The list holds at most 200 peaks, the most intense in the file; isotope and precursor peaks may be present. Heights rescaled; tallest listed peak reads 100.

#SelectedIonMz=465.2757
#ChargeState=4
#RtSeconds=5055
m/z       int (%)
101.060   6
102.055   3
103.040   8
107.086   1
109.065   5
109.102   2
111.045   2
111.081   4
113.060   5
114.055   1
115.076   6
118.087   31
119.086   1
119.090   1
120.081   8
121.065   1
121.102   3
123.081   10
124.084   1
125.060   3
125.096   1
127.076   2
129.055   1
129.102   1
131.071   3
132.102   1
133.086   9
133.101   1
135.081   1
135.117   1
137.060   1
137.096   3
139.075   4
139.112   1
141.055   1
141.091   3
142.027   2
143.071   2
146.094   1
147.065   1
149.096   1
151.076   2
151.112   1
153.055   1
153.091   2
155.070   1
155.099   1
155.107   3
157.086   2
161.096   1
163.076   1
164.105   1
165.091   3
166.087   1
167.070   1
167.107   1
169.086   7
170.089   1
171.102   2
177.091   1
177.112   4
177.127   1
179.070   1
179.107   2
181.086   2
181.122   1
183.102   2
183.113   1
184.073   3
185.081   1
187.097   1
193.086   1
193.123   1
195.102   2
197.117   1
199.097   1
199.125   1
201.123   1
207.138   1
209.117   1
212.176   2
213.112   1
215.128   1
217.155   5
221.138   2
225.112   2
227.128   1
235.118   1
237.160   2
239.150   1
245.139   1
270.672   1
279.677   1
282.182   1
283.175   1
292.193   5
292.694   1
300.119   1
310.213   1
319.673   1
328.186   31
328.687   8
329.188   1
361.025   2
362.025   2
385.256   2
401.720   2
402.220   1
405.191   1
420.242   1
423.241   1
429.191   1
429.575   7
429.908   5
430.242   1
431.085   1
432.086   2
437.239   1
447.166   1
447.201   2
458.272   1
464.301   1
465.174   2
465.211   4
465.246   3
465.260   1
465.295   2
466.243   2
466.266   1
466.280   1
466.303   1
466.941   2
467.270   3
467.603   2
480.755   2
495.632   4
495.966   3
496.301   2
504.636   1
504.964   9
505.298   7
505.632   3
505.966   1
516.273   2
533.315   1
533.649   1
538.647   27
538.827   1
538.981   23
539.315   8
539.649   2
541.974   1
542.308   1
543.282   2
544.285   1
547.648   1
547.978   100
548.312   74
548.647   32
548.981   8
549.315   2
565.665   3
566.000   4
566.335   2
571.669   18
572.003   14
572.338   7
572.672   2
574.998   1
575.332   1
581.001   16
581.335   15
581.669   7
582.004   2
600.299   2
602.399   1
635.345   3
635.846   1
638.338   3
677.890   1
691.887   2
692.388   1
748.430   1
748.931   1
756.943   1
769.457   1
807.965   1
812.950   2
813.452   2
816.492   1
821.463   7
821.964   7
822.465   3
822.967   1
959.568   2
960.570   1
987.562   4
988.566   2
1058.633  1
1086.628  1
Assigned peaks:
  118.087 y1 +V
  217.155 y2 +V
  270.672 b4++
  328.186 b5++ +D
  401.720 b6++ +F
  437.239 b7++ +A
  480.755 b8++ +S
  516.273 b9++ +A
  429.575 b11+++ +VR
  467.270 b12+++ +I
  756.943 b13++ +L
  504.964 b13+++
  821.463 b14++ +E
  547.978 b14+++
  581.001 b15+++ +V
  638.338 b5-NH3
  319.673 b5-NH3++
  635.345 b11-NH3++
  691.887 b12-NH3++
  748.430 b13-NH3++
  812.950 b14-NH3++
  102.055 immonium E
  120.081 immonium F
  119.090 y1 13C
  328.687 b5++ 13C
  329.188 b5++ 13C2
  402.220 b6++ 13C
  429.908 b11+++ 13C
  430.242 b11+++ 13C2
  467.603 b12+++ 13C
  505.298 b13+++ 13C
  505.632 b13+++ 13C2
  505.966 b13+++ 13C3
  548.312 b14+++ 13C
  548.647 b14+++ 13C2
  548.981 b14+++ 13C3
  581.335 b15+++ 13C
  581.669 b15+++ 13C2
  582.004 b15+++ 13C3
  635.846 b11-NH3++ 13C
  692.388 b12-NH3++ 13C
  748.931 b13-NH3++ 13C
  813.452 b14-NH3++ 13C
  821.964 b14++ 13C
  822.465 b14++ 13C2
  822.967 b14++ 13C3
Peptide: RRLNDFASAVRILEVV, near certain
Bond coverage: 11 of 15; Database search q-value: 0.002; Protein: Cytochrome c oxidase subunit 5A, mitochondrial (Cox5a, P12787); Position in protein: 93-108

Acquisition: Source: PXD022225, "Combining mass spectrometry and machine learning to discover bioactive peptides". The analysed material came from Mus musculus. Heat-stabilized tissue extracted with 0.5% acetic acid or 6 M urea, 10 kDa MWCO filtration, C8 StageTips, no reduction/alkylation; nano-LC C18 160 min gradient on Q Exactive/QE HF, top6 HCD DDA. Recorded for this sample: material: brain; strain: C57BL/KS; genotype: Lepr db/+; health: lean control; time: age 15 weeks. Digestion enzyme: none used. Fragmentation: HCD.